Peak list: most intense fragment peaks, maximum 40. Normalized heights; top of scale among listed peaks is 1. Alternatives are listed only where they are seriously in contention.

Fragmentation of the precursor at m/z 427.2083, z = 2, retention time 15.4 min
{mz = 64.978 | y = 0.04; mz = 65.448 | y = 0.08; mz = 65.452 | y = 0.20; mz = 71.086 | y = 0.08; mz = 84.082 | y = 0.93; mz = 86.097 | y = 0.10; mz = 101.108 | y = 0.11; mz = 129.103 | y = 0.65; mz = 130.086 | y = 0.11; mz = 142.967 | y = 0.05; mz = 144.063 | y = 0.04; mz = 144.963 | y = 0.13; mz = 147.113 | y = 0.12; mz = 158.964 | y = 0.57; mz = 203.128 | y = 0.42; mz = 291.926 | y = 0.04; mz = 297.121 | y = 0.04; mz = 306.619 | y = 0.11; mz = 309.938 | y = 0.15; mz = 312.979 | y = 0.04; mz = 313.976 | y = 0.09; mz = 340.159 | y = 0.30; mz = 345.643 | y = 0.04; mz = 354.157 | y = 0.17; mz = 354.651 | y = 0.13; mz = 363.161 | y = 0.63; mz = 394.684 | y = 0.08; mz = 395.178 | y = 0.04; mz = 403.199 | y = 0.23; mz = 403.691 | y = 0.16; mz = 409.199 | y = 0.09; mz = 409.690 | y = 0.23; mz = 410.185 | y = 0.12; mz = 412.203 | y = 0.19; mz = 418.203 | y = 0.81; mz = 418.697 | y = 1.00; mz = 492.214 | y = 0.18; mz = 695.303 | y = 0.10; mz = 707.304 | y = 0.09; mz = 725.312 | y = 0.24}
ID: unassigned
Measured neutral mass: 852.402 Da

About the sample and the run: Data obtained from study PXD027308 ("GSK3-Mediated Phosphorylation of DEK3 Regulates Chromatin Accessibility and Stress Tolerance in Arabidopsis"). The sample analysed here came from Arabidopsis thaliana. Proteins were cut into peptides with trypsin. Instrument used: Q Exactive. Fragmentation used: HCD.